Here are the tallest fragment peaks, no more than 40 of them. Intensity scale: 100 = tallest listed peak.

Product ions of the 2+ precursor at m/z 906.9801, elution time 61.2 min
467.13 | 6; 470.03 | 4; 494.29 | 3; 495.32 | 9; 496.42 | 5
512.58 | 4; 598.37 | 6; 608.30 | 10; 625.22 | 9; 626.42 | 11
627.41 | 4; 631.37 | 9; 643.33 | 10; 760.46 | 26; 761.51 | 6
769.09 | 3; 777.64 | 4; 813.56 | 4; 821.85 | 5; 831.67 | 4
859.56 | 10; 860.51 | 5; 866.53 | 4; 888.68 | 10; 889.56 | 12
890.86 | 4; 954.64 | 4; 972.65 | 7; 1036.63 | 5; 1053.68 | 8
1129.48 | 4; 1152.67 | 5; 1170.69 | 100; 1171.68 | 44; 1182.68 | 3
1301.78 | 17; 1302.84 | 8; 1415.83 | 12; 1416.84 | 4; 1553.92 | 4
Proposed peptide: LGVGANMPTLVENQELK
Confidence in the match: very strong, 99%
Error: +0.3 ppm
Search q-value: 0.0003
Measured neutral mass: 1811.946 Da
Identified fragments:
467.13 | 6 <?>; 470.03 | 4 <?>; 494.29 | 3 <b6-H2O>; 495.32 | 9 <b6-NH3>; 496.42 | 5 <?>
512.58 | 4 <?>; 598.37 | 6 <?>; 608.30 | 10 <?>; 625.22 | 9 <?>; 626.42 | 11 <b7-NH3>
627.41 | 4 <b7-NH3 M+1>; 631.37 | 9 <y5>; 643.33 | 10 <b7>; 760.46 | 26 <y6>; 761.51 | 6 <y6 M+1>
769.09 | 3 <?>; 777.64 | 4 <?>; 813.56 | 4 <?>; 821.85 | 5 <?>; 831.67 | 4 <?>
859.56 | 10 <y7>; 860.51 | 5 <y7 M+1>; 866.53 | 4 <?>; 888.68 | 10 <?>; 889.56 | 12 <?>
890.86 | 4 <?>; 954.64 | 4 <?>; 972.65 | 7 <y8>; 1036.63 | 5 <b11-NH3>; 1053.68 | 8 <b11>
1129.48 | 4 <?>; 1152.67 | 5 <y10-H2O>; 1170.69 | 100 <y10>; 1171.68 | 44 <y10 M+1>; 1182.68 | 3 <b12>
1301.78 | 17 <y11>; 1302.84 | 8 <y11 M+1>; 1415.83 | 12 <y12>; 1416.84 | 4 <y12 M+1>; 1553.92 | 4 <b15>

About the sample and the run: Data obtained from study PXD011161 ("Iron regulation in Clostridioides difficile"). organism=Clostridioides difficile 050-P50-2011. Sample conditions: material: cells (cytoplasmic proteome); genotype: wild type; treatment: high iron; dose: 15 µM iron; time: exponential growth phase; medium: Clostridium difficile minimal medium (CDMM). Enzymatic digestion was performed using trypsin. MS instrument: LTQ Orbitrap Elite | fragmentation: CID. MS2 resolution: low (0.5 m/z tolerance).